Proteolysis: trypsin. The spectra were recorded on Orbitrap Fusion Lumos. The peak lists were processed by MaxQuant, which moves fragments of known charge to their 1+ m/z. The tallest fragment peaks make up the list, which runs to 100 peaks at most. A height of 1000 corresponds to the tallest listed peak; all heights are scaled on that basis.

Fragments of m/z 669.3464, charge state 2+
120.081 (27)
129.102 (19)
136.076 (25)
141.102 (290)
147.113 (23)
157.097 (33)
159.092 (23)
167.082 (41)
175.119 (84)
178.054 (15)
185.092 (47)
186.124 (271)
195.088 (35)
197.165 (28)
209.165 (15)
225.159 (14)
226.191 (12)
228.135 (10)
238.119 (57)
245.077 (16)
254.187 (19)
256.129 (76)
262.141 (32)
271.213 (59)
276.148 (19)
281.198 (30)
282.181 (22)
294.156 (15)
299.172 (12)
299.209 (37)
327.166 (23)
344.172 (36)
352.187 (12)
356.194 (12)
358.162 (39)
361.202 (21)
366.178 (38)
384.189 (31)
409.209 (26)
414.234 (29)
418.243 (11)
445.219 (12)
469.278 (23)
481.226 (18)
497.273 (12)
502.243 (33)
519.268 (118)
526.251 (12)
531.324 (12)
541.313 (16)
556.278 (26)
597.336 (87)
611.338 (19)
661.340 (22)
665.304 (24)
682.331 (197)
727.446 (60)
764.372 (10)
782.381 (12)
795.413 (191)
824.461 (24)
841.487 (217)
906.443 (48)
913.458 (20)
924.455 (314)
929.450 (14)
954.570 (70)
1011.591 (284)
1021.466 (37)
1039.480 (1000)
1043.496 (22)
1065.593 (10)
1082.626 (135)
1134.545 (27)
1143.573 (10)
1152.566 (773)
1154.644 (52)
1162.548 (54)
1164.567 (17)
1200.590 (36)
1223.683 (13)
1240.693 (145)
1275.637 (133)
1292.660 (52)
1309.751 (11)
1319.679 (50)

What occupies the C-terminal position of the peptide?
R, arginine.

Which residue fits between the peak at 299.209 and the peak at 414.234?
Gap 115.025: aspartate (D), residue mass 115.027.

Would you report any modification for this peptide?
Yes; carbamidomethylation on the N-terminus.

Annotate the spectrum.
y1 +R = 175.119, y2 +W = 361.202, y4 +GT = 519.268, y5 +Y = 682.331, y6 +L = 795.413, y7 +E = 924.455, y8 +D = 1039.480, y9 +L = 1152.566, b1 +[+57.0215]-K = 186.124, b2 +L = 299.209, b3 +D = 414.234, y2-17 = 344.172, y3-17 = 445.219, y4-17 = 502.243, y5-17 = 665.304, y7-18 = 906.443, y8-18 = 1021.466, y9-18 = 1134.545, b2-18 = 281.198, b2-17 = 282.181, b4-17 = 526.251, a2 = 271.213, internal DE = 245.077, internal LDE = 358.162, Y immonium = 136.076, W immonium = 159.092

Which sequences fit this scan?
  [+57.0215]-KLDELYGTWR (prob. 0.90)

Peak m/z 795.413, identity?
The annotation at m/z 795.413 is y6, which stands for the last 6 residues (LYGTWR), charge 1+.

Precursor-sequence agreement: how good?
m/z calculated: 669.3461. Resulting error: +0.5 ppm.

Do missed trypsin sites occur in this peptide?
The number of missed sites is 1: after K1.